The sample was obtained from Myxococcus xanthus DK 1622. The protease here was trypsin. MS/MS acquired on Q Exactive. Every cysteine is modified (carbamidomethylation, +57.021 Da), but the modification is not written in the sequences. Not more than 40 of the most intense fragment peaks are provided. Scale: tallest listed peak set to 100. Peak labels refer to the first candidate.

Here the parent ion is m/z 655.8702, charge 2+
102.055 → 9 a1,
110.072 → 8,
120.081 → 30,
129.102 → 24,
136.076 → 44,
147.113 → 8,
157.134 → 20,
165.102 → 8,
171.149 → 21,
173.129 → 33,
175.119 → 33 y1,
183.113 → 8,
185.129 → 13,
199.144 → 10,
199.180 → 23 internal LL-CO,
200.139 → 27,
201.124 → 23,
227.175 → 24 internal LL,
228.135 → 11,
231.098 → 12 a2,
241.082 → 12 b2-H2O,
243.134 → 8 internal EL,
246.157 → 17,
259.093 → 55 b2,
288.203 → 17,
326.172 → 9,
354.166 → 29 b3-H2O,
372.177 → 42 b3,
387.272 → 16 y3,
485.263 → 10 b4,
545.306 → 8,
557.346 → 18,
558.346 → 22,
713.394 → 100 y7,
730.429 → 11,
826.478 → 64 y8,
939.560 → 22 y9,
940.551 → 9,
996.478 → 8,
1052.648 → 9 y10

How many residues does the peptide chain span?
The peptide is 12 residues long.

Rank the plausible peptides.
EELLLGPGDLVR
Chance of being right: 99%

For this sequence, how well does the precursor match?
The m/z calculates to 655.8694, so the error is +1.3 ppm.

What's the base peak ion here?
The peak at m/z 713.394 is assigned to y7, which represents the last 7 residues (GPGDLVR), charge 1+.